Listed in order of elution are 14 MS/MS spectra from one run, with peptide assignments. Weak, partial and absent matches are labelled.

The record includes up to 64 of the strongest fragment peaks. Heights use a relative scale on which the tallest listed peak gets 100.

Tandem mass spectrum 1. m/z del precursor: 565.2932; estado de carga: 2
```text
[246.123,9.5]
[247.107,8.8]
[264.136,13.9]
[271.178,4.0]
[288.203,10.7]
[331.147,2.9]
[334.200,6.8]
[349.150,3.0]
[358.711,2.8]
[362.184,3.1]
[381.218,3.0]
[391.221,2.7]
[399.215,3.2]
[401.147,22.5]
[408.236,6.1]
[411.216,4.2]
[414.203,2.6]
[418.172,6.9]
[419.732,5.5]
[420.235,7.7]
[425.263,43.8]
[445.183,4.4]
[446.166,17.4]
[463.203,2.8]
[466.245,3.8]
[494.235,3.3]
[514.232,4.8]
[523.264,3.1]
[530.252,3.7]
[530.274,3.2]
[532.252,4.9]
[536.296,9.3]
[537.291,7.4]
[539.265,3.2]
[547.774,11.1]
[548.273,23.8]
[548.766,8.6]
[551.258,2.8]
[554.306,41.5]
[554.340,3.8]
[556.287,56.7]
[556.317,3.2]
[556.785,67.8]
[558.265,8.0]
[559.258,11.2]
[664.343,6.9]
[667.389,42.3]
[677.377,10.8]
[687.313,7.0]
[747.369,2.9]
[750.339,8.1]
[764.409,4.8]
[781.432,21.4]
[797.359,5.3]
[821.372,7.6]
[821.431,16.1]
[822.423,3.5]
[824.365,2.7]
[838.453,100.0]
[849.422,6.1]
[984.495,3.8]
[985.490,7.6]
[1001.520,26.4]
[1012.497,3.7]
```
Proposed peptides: unassigned

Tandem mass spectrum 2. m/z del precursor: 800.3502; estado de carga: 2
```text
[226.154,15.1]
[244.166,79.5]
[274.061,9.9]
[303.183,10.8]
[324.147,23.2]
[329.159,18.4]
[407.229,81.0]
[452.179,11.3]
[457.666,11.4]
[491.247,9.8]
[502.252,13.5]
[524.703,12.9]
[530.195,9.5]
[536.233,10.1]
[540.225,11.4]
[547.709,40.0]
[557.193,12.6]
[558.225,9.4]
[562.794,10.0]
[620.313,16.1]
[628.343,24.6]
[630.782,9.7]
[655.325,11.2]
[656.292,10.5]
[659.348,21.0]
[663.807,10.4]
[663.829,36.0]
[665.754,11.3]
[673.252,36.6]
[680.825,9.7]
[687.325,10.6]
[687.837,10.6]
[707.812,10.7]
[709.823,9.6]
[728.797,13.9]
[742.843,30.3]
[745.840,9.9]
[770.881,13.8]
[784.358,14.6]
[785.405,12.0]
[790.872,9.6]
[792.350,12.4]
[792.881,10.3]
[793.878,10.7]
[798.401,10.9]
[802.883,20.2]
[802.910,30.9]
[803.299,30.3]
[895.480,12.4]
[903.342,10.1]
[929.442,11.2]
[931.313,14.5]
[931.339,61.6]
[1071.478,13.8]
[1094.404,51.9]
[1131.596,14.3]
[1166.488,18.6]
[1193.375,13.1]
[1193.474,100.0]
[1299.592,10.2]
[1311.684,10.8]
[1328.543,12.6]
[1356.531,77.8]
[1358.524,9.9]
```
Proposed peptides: none found

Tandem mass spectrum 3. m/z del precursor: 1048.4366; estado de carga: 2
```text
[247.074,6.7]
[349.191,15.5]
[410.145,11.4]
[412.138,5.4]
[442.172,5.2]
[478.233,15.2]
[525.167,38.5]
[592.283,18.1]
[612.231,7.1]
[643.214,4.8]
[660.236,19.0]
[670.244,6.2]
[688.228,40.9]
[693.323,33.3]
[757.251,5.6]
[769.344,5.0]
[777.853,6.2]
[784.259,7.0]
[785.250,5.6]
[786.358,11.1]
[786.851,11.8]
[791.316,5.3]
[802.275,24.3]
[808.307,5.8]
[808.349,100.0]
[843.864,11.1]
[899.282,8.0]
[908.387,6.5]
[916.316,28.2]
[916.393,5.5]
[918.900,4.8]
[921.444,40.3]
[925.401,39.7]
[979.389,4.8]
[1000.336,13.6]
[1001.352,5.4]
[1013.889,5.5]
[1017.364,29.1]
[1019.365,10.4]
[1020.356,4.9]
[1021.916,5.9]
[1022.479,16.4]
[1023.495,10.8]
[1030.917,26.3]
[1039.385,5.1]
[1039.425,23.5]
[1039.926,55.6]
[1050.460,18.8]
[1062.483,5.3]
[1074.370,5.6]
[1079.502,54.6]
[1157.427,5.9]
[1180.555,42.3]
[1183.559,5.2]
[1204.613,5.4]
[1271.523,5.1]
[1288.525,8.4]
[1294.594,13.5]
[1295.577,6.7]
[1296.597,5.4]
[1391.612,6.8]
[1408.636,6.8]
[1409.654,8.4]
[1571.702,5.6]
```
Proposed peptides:
#1 DMYDYNNTGTIDTNEMAK	0.99
Peaks accounted for: 349.191 -> y3; 478.233 -> y4; 592.283 -> y5; 693.323 -> y6; 808.349 -> y7; 921.444 -> y8; 1022.479 -> y9; 1079.502 -> y10; 1180.555 -> y11; 1294.594 -> y12; 1408.636 -> y13; 1571.702 -> y14; 786.358 -> y14++; 843.864 -> y15++; 925.401 -> y16++; 247.074 -> b2; 410.145 -> b3; 525.167 -> b4; 688.228 -> b5; 802.275 -> b6; 916.316 -> b7; 1017.364 -> b8; 1074.370 -> b9; 1288.525 -> b11; 791.316 -> y7-NH3; 1062.483 -> y10-NH3; 1391.612 -> y13-NH3; 777.853 -> y14-NH3++; 916.393 -> y16-H2O++; 784.259 -> b6-H2O; 785.250 -> b6-NH3; 899.282 -> b7-NH3; 1000.336 -> b8-NH3; 1157.427 -> b10-H2O; 660.236 -> a5; 1039.425 -> precursor-H2O++; 1039.926 -> precursor-NH3++

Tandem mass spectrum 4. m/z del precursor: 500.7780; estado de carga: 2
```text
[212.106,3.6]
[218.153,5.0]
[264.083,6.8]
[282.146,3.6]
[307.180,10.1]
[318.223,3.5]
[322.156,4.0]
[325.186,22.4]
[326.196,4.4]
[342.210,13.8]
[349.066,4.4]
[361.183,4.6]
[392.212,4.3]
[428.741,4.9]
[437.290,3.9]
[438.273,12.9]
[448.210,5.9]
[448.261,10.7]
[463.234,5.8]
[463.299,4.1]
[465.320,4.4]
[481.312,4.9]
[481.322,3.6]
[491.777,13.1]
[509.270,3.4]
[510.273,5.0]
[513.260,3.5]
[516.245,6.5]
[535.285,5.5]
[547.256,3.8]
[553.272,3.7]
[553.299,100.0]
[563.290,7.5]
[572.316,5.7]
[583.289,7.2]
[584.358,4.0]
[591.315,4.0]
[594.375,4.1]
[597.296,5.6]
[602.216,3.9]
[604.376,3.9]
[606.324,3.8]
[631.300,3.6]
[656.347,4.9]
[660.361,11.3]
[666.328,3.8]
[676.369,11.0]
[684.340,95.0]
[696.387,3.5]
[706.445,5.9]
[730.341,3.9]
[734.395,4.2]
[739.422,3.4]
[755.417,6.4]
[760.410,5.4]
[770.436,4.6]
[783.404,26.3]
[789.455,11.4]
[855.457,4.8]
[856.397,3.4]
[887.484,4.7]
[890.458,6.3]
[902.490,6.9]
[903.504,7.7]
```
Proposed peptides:
#1 QT[Dehydrated]LLDMVAK	0.90
Peaks accounted for: 218.153 -> y2; 448.261 -> y4; 563.290 -> y5; 282.146 -> y5++; 676.369 -> y6; 789.455 -> y7; 212.106 -> b2; 325.186 -> b3; 438.273 -> b4; 553.299 -> b5; 684.340 -> b6; 783.404 -> b7; 855.457 -> y8-NH3; 307.180 -> b3-H2O; 535.285 -> b5-H2O; 666.328 -> b6-H2O; 656.347 -> a6; 755.417 -> a7; 491.777 -> precursor-H2O++

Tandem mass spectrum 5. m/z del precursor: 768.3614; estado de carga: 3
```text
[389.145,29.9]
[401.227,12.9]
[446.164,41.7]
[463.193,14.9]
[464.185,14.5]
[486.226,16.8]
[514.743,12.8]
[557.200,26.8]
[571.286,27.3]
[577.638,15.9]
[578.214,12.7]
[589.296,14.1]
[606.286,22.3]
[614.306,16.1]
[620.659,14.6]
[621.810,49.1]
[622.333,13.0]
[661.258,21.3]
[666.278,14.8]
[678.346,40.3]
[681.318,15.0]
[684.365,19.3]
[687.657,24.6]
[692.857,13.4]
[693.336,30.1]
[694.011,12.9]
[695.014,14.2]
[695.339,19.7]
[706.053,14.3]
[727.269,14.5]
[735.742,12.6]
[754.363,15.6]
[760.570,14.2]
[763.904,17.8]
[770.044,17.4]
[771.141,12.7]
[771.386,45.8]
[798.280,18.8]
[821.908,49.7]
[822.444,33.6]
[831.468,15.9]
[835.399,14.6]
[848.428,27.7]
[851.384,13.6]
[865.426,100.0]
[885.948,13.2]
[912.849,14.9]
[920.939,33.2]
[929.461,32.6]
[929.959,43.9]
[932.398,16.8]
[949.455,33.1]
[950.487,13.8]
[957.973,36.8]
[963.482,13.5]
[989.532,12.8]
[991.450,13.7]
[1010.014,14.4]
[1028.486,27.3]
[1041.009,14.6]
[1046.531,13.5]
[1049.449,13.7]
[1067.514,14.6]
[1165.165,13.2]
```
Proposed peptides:
#1 [Glu->pyro-Glu]-ENYGQSTWITLGHLDQDSTR	0.75
#2 another sequence or form	0.25
Peaks accounted for: 606.286 -> y5; 486.226 -> y8++; 1028.486 -> y9; 514.743 -> y9++; 571.286 -> y10++; 621.810 -> y11++; 678.346 -> y12++; 771.386 -> y13++; 821.908 -> y14++; 865.426 -> y15++; 929.461 -> y16++; 957.973 -> y17++; 693.336 -> y18+++; 389.145 -> b3; 446.164 -> b4; 661.258 -> b6; 920.939 -> y16-NH3++; 949.455 -> y17-NH3++; 557.200 -> b5-NH3; 463.193 -> internal NYGQ; 929.959 -> y16++ M+1

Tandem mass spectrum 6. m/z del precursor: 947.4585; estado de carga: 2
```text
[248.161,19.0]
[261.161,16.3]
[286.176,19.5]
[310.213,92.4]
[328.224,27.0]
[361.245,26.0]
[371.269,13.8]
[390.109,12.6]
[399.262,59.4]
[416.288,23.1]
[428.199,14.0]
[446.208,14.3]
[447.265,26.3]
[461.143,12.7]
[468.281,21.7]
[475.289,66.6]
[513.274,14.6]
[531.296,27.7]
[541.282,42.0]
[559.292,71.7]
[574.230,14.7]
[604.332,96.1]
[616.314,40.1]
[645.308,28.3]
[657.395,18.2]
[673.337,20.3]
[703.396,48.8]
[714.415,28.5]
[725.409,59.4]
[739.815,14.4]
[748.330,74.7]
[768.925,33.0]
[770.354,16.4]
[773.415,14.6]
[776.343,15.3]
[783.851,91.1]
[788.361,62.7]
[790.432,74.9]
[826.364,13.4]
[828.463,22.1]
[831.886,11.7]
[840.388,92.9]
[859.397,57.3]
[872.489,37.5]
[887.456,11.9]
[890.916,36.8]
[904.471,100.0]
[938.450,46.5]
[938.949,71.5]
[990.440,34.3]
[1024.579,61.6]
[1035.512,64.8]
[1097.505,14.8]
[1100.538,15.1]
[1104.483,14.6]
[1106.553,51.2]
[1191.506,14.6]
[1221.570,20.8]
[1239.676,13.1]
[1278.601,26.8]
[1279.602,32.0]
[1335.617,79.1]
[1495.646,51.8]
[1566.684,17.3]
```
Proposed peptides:
#1 ITLAC[Carbamidomethyl]GGDAMNSVENLTK	0.75
#2 another sequence or form	0.25
Peaks accounted for: 248.161 -> y2; 361.245 -> y3; 475.289 -> y4; 604.332 -> y5; 703.396 -> y6; 790.432 -> y7; 904.471 -> y8; 1035.512 -> y9; 1106.553 -> y10; 1221.570 -> y11; 1278.601 -> y12; 1335.617 -> y13; 1495.646 -> y14; 748.330 -> y14++; 1566.684 -> y15; 783.851 -> y15++; 840.388 -> y16++; 890.916 -> y17++; 328.224 -> b3; 399.262 -> b4; 559.292 -> b5; 616.314 -> b6; 673.337 -> b7; 788.361 -> b8; 859.397 -> b9; 990.440 -> b10; 1104.483 -> b11; 1191.506 -> b12; 773.415 -> y7-NH3; 887.456 -> y8-NH3; 739.815 -> y14-NH3++; 831.886 -> y16-NH3++; 310.213 -> b3-H2O; 541.282 -> b5-H2O; 770.354 -> b8-H2O; 531.296 -> a5; 938.450 -> precursor-H2O++; 938.949 -> precursor-NH3++; 286.176 -> internal TLA; 390.109 -> internal C[Carbamidomethyl]GGD; 446.208 -> internal TLAC[Carbamidomethyl]; 1279.602 -> y12 M+1

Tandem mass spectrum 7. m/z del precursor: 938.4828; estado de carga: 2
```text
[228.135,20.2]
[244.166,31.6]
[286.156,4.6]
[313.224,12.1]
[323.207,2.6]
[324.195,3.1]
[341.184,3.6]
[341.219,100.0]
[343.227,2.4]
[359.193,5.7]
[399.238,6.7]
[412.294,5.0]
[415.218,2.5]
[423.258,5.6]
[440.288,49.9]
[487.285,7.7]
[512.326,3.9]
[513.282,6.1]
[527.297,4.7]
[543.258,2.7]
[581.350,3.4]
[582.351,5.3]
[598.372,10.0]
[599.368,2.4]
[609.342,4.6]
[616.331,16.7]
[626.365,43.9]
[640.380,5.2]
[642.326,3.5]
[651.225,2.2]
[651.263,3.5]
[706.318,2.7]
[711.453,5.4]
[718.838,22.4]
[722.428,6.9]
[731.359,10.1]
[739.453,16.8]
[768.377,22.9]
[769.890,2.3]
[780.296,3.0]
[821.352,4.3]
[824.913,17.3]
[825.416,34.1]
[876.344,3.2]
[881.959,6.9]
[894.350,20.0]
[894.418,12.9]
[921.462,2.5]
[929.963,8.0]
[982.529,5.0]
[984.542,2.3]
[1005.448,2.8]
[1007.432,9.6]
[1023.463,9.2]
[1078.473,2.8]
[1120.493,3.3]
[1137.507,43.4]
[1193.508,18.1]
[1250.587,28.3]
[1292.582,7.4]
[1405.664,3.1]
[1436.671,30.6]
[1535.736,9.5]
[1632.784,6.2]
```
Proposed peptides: not identified

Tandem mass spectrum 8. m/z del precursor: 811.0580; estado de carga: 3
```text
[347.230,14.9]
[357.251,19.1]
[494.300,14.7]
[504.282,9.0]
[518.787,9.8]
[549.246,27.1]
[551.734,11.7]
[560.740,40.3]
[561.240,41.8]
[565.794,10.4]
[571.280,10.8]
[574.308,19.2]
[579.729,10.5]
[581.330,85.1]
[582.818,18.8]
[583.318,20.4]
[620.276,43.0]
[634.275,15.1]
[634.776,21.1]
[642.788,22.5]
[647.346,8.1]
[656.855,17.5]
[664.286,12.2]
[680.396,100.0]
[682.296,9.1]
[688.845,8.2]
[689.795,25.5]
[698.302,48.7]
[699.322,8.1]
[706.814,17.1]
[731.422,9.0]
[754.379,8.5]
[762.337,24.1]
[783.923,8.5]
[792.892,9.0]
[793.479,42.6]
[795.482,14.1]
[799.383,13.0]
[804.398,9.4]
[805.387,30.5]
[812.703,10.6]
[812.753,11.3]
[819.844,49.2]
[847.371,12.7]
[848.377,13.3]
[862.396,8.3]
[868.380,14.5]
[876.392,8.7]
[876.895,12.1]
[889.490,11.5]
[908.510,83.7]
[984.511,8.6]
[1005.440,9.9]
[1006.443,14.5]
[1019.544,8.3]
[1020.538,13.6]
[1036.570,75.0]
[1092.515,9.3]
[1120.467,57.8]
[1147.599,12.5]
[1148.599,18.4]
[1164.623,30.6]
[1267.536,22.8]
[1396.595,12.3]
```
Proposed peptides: no confident match

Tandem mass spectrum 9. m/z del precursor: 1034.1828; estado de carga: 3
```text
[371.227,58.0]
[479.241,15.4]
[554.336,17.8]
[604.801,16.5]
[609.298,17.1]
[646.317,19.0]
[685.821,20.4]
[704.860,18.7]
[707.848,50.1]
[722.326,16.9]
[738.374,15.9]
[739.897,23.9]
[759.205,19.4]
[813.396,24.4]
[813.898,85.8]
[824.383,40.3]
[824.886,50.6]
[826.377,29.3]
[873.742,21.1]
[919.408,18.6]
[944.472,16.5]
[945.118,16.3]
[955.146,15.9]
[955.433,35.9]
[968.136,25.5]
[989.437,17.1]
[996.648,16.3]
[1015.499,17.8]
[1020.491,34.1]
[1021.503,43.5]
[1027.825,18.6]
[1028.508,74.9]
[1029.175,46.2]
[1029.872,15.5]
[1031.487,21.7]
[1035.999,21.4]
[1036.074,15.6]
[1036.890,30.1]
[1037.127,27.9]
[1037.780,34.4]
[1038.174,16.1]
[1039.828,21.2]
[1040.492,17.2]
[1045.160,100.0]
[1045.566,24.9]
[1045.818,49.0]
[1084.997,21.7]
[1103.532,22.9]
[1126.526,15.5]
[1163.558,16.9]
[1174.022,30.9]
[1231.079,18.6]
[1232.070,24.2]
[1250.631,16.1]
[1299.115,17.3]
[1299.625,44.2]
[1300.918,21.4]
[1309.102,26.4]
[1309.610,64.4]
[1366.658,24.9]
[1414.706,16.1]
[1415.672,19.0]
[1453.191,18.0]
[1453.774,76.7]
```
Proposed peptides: not identified

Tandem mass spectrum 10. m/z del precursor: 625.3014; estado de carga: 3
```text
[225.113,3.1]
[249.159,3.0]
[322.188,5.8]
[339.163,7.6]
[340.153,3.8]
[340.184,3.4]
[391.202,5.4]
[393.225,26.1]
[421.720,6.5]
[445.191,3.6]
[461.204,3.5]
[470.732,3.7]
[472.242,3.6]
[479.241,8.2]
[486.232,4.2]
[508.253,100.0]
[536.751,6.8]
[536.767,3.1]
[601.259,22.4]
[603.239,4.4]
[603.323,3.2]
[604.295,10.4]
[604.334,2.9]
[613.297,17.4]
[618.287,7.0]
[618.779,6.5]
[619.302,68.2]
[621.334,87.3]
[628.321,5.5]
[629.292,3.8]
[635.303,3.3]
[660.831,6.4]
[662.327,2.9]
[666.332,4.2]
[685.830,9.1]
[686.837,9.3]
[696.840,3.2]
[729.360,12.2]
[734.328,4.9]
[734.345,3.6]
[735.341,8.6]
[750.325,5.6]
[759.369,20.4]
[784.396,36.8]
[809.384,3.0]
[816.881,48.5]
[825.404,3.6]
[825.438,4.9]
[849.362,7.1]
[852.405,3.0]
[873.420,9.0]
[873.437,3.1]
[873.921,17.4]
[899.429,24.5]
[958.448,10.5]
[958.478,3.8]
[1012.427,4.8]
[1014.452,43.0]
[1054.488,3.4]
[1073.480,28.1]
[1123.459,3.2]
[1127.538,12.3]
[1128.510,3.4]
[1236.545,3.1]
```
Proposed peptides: no confident match

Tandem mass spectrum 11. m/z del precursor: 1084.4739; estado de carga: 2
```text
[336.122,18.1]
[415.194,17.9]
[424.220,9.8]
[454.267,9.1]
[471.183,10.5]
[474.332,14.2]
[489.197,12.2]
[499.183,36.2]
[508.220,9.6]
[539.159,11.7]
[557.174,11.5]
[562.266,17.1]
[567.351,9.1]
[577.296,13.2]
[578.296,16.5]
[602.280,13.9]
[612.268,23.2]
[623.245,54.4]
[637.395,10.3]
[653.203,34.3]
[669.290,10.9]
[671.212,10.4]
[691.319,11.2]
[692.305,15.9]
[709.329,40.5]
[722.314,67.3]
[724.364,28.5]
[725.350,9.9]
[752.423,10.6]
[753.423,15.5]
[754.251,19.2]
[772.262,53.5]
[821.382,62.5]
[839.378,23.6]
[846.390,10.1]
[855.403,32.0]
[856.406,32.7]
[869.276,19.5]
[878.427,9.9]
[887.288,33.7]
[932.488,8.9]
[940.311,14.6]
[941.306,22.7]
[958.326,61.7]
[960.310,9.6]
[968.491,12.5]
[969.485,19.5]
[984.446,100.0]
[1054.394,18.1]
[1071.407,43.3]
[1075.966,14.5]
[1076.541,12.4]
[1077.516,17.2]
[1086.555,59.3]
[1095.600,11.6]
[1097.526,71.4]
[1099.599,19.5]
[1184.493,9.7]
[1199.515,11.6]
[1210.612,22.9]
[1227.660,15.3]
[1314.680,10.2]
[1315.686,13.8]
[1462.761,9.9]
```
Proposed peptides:
#1 C[Pyro-carbamidomethyl]YYSNTDAIIYVVDSMDR	0.70
#2 another sequence or form	0.30
Peaks accounted for: 508.220 -> y4; 623.245 -> y5; 722.314 -> y6; 821.382 -> y7; 984.446 -> y8; 1097.526 -> y9; 1210.612 -> y10; 557.174 -> b4; 671.212 -> b5; 772.262 -> b6; 887.288 -> b7; 958.326 -> b8; 1071.407 -> b9; 1184.493 -> b10; 539.159 -> b4-H2O; 653.203 -> b5-H2O; 754.251 -> b6-H2O; 869.276 -> b7-H2O; 940.311 -> b8-H2O; 941.306 -> b8-NH3; 1075.966 -> precursor-NH3++

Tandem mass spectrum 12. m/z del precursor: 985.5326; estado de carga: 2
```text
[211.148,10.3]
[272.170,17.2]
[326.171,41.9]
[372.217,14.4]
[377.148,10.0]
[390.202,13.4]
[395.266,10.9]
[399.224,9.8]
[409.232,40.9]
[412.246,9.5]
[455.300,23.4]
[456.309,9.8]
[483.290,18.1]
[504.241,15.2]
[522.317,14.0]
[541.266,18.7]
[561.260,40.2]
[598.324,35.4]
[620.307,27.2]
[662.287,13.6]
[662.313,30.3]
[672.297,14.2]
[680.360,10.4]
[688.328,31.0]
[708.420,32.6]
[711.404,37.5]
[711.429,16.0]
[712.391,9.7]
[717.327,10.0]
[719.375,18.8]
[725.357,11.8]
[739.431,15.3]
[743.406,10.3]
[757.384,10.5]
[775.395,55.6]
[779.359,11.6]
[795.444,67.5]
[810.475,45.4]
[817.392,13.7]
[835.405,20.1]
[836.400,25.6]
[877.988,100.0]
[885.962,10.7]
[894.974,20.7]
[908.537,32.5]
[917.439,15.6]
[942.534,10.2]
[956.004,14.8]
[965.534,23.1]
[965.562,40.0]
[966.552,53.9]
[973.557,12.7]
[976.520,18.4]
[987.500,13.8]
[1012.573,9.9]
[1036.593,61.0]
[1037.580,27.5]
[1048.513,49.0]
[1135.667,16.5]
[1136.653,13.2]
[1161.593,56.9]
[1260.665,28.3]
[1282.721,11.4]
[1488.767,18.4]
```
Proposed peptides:
#1 N[Deamidated]VPLDFFVAGISSVIHPR at M+1	0.85
#2 NVPLDFFVAGISSVIHPR at M+2	0.05
Either deamidation, or the instrument picked a heavier isotope.
Peaks accounted for, assuming the first: 272.170 -> y2; 409.232 -> y3; 522.317 -> y4; 708.420 -> y6; 795.444 -> y7; 908.537 -> y8; 965.562 -> y9; 1036.593 -> y10; 1135.667 -> y11; 1282.721 -> y12; 877.988 -> y16++; 817.392 -> b7-NH3; 987.500 -> b9-NH3; 976.520 -> precursor-NH3++; 326.171 -> internal PLD; 620.307 -> internal PLDFF; 719.375 -> internal PLDFFV

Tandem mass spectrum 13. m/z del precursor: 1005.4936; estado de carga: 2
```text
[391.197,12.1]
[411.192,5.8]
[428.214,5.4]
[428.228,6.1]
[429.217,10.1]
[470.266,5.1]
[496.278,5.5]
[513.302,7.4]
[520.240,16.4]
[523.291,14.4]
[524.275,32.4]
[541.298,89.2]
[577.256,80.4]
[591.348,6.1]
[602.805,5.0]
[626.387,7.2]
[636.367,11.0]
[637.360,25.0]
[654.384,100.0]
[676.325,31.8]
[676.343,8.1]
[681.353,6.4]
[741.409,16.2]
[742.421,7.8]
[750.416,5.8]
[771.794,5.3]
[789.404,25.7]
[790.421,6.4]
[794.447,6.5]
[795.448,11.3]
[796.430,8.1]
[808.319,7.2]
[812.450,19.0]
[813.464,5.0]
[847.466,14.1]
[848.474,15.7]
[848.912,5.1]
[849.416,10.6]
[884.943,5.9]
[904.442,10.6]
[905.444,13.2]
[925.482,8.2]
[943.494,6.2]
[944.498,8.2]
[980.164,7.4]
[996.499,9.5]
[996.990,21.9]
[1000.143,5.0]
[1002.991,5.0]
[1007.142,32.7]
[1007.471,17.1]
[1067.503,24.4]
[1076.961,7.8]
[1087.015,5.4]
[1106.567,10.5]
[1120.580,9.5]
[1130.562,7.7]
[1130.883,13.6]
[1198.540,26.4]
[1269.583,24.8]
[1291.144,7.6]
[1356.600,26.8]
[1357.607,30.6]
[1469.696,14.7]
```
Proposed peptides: no peptide assigned

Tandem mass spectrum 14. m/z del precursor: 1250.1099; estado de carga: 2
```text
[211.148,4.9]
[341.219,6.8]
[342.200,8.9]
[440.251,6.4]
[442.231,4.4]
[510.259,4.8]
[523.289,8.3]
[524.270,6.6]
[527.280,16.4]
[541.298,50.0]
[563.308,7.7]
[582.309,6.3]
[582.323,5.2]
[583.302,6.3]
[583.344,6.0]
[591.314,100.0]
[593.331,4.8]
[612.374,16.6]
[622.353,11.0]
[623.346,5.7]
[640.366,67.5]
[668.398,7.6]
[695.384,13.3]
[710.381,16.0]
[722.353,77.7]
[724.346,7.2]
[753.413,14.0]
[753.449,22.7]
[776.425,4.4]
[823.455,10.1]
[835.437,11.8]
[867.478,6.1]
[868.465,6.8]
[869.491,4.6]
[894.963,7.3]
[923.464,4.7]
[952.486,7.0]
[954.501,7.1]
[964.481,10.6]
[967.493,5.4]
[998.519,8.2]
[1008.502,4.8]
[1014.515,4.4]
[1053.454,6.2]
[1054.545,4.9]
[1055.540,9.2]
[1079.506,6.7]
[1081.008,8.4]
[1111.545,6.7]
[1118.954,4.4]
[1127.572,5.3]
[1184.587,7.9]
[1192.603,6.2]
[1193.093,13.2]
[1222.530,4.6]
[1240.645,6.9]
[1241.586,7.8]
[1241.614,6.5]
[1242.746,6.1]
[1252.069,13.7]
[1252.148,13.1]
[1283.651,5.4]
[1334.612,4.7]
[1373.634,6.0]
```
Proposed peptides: no reliable match

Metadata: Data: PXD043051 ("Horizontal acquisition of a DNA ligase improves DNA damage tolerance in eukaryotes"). Sample: Adineta vaga. Experimental condition: material: whole animal soluble protein extract. Protease for the digest: trypsin. Spectra were acquired on timsTOF Pro.